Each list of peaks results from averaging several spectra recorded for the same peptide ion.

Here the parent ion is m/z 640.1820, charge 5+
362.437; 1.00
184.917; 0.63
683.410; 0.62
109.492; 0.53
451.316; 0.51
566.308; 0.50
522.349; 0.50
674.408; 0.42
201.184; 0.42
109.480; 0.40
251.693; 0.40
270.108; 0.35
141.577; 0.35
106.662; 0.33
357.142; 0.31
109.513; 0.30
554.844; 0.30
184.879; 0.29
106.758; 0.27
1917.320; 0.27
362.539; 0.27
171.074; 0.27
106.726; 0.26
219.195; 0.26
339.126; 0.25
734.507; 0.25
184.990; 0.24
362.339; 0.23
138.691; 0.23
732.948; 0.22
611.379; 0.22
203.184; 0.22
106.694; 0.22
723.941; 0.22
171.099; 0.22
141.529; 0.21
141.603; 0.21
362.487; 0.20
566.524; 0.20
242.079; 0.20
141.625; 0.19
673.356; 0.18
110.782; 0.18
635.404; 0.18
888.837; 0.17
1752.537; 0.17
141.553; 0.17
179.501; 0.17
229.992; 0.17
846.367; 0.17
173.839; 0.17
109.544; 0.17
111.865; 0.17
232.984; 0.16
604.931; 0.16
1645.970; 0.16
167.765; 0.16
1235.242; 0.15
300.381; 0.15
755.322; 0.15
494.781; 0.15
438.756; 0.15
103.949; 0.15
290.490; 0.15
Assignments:
mz,ion
451.316,y1
522.349,y2
734.507,y4
554.844,b4^2
611.379,b5^2
683.410,b7^2
732.948,b8^2
674.408,b7-H2O^2
723.941,b8-H2O^2
Best hit: [+304.2054]-K[+304.2054]LEELGSVLTSLDPGDSIVIAK[+304.2054], 90%
Mods: an iTRAQ 8-plex tag on the N-terminus, an iTRAQ 8-plex tag on K1 and an iTRAQ 8-plex tag on K22
Elemental formula: C122[13C]21H246N33[15N]3O44
Share of listed intensity explained: 19%
Bond coverage: 7 of 21
Source protein: Phosphoenolpyruvate carboxylase 1 (PPC1, Q9MAH0)
Residues: 75-96
Species: Arabidopsis thaliana

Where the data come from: Organism: Arabidopsis thaliana. The technique used to fragment the peptides was HCD.